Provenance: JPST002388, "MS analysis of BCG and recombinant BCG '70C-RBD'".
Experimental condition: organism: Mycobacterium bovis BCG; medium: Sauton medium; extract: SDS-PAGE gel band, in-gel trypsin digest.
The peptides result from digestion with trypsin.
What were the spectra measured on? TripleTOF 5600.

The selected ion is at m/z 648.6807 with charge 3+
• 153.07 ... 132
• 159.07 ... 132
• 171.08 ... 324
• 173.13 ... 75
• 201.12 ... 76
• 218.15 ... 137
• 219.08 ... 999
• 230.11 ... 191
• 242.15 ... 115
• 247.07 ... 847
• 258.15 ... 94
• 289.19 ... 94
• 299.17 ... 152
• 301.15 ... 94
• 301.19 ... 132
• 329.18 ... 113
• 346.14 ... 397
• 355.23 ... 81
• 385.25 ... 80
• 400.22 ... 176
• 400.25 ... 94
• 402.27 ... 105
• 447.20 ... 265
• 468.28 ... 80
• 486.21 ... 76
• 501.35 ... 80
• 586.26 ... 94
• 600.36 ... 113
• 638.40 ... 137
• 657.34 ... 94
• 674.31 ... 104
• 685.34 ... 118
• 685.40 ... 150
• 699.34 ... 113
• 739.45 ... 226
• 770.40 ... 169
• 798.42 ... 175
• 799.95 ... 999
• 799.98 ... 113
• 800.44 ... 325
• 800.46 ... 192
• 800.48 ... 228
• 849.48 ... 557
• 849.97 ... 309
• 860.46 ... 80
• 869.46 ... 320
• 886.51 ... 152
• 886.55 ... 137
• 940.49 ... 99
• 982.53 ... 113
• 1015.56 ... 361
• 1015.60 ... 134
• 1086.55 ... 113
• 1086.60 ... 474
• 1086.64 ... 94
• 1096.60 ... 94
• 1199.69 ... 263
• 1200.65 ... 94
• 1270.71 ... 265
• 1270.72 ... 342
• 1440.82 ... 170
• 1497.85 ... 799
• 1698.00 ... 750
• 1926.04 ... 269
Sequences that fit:
- DMVTGAVALAEFTHVIAAK: 0.99
Calculated mass: 1943.0186 Da | Precursor error: +0.8 ppm | Explained intensity: 59% | Neutral mass: 1943.020 Da | Stretches of unproven order: D1-M2, A18-K19
Fragment annotation:
• 153.07 ... 132 [unknown]
• 159.07 ... 132 [unknown]
• 171.08 ... 324 [unknown]
• 173.13 ... 75 [unknown]
• 201.12 ... 76 [y(2)-NH3]
• 218.15 ... 137 [y(2)]
• 219.08 ... 999 [a(2)]
• 230.11 ... 191 [TGA internal]
• 242.15 ... 115 [AVA internal]
• 247.07 ... 847 [b(2)]
• 258.15 ... 94 [VTG internal]
• 289.19 ... 94 [y(3)]
• 299.17 ... 152 [GAVA internal]
• 301.15 ... 94 [unknown]
• 301.19 ... 132 [unknown]
• 329.18 ... 113 [VTGA internal]
• 346.14 ... 397 [b(3)]
• 355.23 ... 81 [unknown]
• 385.25 ... 80 [y(4)-NH3]
• 400.22 ... 176 [unknown]
• 400.25 ... 94 [unknown]
• 402.27 ... 105 [y(4)]
• 447.20 ... 265 [b(4)]
• 468.28 ... 80 [unknown]
• 486.21 ... 76 [b(5)-H2O]
• 501.35 ... 80 [y(5)]
• 586.26 ... 94 [unknown]
• 600.36 ... 113 [unknown]
• 638.40 ... 137 [y(6)]
• 657.34 ... 94 [unknown]
• 674.31 ... 104 [b(7)]
• 685.34 ... 118 [unknown]
• 685.40 ... 150 [y(13)^2]
• 699.34 ... 113 [unknown]
• 739.45 ... 226 [y(7)]
• 770.40 ... 169 [unknown]
• 798.42 ... 175 [unknown]
• 799.95 ... 999 [y(16)^2]
• 799.98 ... 113 [unknown]
• 800.44 ... 325 [unknown]
• 800.46 ... 192 [unknown]
• 800.48 ... 228 [unknown]
• 849.48 ... 557 [y(17)^2]
• 849.97 ... 309 [unknown]
• 860.46 ... 80 [unknown]
• 869.46 ... 320 [unknown]
• 886.51 ... 152 [y(8)]
• 886.55 ... 137 [unknown]
• 940.49 ... 99 [unknown]
• 982.53 ... 113 [unknown]
• 1015.56 ... 361 [y(9)]
• 1015.60 ... 134 [unknown]
• 1086.55 ... 113 [unknown]
• 1086.60 ... 474 [y(10)]
• 1086.64 ... 94 [unknown]
• 1096.60 ... 94 [unknown]
• 1199.69 ... 263 [y(11)]
• 1200.65 ... 94 [unknown]
• 1270.71 ... 265 [y(12)]
• 1270.72 ... 342 [unknown]
• 1440.82 ... 170 [y(14)]
• 1497.85 ... 799 [y(15)]
• 1698.00 ... 750 [unknown]
• 1926.04 ... 269 [unknown]